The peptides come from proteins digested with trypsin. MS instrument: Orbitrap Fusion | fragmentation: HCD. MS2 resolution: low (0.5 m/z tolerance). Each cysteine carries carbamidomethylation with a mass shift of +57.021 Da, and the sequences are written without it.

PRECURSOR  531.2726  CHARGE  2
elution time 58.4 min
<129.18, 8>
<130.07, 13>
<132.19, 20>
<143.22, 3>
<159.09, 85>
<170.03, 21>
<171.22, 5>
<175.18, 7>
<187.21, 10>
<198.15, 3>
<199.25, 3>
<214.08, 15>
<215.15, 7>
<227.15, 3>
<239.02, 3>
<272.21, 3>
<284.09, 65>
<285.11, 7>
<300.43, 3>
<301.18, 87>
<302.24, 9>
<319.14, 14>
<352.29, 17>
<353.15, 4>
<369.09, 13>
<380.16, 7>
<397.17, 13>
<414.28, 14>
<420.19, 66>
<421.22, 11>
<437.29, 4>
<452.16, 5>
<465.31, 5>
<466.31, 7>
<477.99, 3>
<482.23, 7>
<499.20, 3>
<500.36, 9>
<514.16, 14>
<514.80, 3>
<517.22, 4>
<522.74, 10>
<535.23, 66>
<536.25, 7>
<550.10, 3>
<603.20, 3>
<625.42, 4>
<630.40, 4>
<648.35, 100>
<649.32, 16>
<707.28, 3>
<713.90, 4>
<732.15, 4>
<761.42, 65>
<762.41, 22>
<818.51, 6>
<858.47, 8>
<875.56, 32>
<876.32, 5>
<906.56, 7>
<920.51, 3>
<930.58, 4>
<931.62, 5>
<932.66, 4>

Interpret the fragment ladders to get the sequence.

The 2+ precursor at m/z 531.2726 corresponds to a neutral mass of 1060.531 Da.

For the y series, read from the C-terminus and start from water plus a proton (19.018):
y1 175.18: +156.16 = R
y3 319.14: +143.96 = a gap that fits G + S (order open)
y4 420.19: +101.05 = T
y5 535.23: +115.04 = D
y6 648.35: +113.12 = L/I
y7 761.42: +113.07 = L/I
y8 875.56: +114.14 = N
Spacing between the final y ion and MH+: 185.98 = W

b series, read from the N-terminus, beginning at a proton (1.007):
b2 301.18: +300.17 = a gap that fits H + Y, or N + W (order open)
b3 414.28: +113.10 = L/I

Combined: WNLLDT(143.96 Da)R. These steps give only the mass of each gap. Read L as L or I.

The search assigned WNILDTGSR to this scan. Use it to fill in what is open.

Gap 143.96 -> GS (144.053)
The peptide's calculated mass is 1060.530 Da.

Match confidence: 99%
Fragment matches:
175.18  y_1
319.14  y_3
420.19  y_4
535.23  y_5
648.35  y_6
761.42  y_7
875.56  y_8
301.18  b_2
414.28  b_3
517.22  y_5-18
630.40  y_6-18
858.47  y_8-17
284.09  b_2-17
397.17  b_3-17
421.22  y_4 iso1
536.25  y_5 iso1
649.32  y_6 iso1
762.41  y_7 iso1